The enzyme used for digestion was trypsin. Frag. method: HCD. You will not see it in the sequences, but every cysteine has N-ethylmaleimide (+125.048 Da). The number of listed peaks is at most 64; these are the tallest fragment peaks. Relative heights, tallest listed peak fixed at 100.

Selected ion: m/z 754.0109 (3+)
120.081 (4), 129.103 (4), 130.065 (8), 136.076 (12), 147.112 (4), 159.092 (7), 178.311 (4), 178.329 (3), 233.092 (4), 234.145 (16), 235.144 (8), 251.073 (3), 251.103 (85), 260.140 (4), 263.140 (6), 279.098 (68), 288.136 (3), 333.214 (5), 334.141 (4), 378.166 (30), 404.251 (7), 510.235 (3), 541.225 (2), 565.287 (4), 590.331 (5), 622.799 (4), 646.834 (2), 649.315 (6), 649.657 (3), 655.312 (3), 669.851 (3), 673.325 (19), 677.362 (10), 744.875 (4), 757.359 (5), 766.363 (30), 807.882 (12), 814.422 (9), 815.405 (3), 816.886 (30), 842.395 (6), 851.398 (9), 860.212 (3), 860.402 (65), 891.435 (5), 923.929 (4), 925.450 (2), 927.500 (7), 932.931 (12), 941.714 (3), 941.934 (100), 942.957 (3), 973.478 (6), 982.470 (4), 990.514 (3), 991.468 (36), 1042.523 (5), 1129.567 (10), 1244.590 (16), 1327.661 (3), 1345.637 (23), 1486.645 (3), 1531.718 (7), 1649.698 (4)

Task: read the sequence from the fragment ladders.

A neutral mass of 2259.011 Da follows from the precursor at m/z 754.0109 with charge 3+.

Reading the y ions from the C-terminus, with water plus a proton (19.018) as the start:
y1 147.112: +128.094 = K
y2 234.145: +87.033 = S
y3 333.214: +99.069 = V
y4 404.251: +71.037 = A
y5 590.331: +186.080 = W
y6 677.362: +87.031 = S
y7 814.422: +137.060 = H
y8 927.500: +113.078 = L/I
y9 1042.523: +115.023 = D
y10 1129.567: +87.044 = S
y11 1244.590: +115.023 = D
y12 1345.637: +101.047 = T
y13 1531.718: +186.081 = W
From the last y ion up to MH+: 728.30 = a gap that this step does not resolve

b ladder as read from the N-terminus, with a proton (1.007) as the base:
b2 279.098: +278.091 = maybe D + Y, or F + M, or M + M(+15.99); order not shown
b3 378.166: +99.068 = V
b4 541.225: +163.059 = Y

Across the two ladders, b 541.225 to the complement of y 1531.718: 188.08 = maybe S + T; order not shown

So far the sequence reads <278.091>VY<188.08>WTDSDLHSWAVSK, with masses in place of the unread parts. L is written for L/I.

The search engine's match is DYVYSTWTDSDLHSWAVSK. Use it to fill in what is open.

DY accounts for the 278.091 gap (calc. 278.090).
ST accounts for the 188.08 gap (calc. 188.080).
Calculated mass 2259.012 Da; observed 2259.011 Da.

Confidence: 0.99
Interpreted peaks: 129.103 y1-H2O | 136.076 immonium Y | 147.112 y1 | 159.092 immonium W | 234.145 y2 | 235.144 internal YV-CO | 251.103 a2 | 260.140 internal TW-CO | 263.140 internal YV | 279.098 b2 | 288.136 internal TW | 333.214 y3 | 378.166 b3 | 404.251 y4 | 541.225 b4 | 565.287 y10++ | 590.331 y5 | 622.799 y11++ | 673.325 y12++ | 677.362 y6 | 757.359 y13-H2O++ | 766.363 y13++ | 807.882 y14-H2O++ | 814.422 y7 | 816.886 y14++ | 851.398 y15-H2O++ | 860.402 y15++ | 927.500 y8 | 932.931 y16-H2O++ | 941.934 y16++ | 982.470 y17-H2O++ | 991.468 y17++ | 1042.523 y9 | 1129.567 y10 | 1244.590 y11 | 1345.637 y12 | 1531.718 y13